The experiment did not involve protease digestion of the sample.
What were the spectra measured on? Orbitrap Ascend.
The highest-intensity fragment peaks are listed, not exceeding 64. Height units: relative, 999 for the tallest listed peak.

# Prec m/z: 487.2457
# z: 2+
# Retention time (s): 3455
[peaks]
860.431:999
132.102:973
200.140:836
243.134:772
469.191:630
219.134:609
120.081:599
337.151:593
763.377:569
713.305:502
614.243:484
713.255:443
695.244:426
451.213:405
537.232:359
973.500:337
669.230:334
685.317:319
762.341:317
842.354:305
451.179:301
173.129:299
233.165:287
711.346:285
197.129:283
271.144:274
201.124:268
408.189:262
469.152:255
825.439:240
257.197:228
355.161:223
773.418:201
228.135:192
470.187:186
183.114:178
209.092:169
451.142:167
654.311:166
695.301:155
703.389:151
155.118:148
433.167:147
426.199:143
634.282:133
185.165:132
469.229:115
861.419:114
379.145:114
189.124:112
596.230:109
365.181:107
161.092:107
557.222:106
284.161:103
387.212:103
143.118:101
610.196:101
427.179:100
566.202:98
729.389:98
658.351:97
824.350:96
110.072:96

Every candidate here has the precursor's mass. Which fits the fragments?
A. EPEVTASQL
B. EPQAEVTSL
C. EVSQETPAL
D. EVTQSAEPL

B: EPQAEVTSL.

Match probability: 99%
Fragment matches:
- y1+, 132.102
- y2+, 219.134
- b3-H2O+, 337.151
- b5-H2O+, 537.232
- y2-H2O+, 201.124
- b4-H2O+, 408.189
- b3+, 355.161
- b2-H2O+, 209.092
- b6+, 654.311
- b4+, 426.199